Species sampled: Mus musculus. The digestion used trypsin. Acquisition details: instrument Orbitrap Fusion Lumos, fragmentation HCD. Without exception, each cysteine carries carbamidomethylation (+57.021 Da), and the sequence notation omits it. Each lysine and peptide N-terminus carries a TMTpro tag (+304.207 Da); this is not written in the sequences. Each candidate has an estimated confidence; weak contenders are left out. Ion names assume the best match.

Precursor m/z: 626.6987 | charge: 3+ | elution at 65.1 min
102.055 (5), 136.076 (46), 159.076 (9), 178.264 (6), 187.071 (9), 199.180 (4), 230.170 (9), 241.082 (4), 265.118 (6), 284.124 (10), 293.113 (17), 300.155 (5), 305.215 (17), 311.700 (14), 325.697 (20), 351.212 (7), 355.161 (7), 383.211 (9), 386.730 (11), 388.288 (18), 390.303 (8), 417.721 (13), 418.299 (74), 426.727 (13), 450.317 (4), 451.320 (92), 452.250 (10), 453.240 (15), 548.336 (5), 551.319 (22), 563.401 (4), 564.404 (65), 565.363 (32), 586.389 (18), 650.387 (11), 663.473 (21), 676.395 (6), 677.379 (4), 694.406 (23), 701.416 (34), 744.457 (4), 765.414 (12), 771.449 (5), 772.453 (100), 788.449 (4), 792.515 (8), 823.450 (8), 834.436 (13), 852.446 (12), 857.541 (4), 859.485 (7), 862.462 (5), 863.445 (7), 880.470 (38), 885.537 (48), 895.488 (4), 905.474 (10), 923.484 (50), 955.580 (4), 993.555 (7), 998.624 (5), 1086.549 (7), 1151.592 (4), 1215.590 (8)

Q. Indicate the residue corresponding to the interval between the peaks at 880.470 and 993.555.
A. Peak-to-peak difference 113.085; matches leucine or isoleucine (L/I), residue mass 113.084.

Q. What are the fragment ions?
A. 451.320 is y1; 565.363 is y2; 694.406 is y3; 823.450 is y4; 880.470 is y5; 993.555 is y6; 418.299 is b1; 586.389 is b3; 701.416 is b4; 772.453 is b5; 885.537 is b6; 998.624 is b7; 548.336 is y2-NH3; 676.395 is y3-H2O; 677.379 is y3-NH3; 862.462 is y5-H2O; 863.445 is y5-NH3; 390.303 is a1; 744.457 is a5; 857.541 is a6; 159.076 is internal AN[Deamidated]-CO; 187.071 is internal AN[Deamidated]; 284.124 is internal PAN[Deamidated]; 300.155 is internal N[Deamidated]AL; 355.161 is internal PAN[Deamidated]A; 102.055 is immonium E; 305.215 is intact tag

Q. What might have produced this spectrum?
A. {"LPAN[Deamidated]ALLGEENK": 0.99}

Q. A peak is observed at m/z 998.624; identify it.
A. Peak at m/z 998.624, assigned b7: the first 7 residues (LPANALL), charge 1+.

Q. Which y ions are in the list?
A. y1, y2, y3, y4, y5 and y6.

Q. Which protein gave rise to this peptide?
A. Long-chain specific acyl-CoA dehydrogenase, mitochondrial (Acadl, P51174), residues 268 to 279.

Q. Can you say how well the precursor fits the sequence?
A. -0.7 ppm, based on a calculated m/z of 626.6991.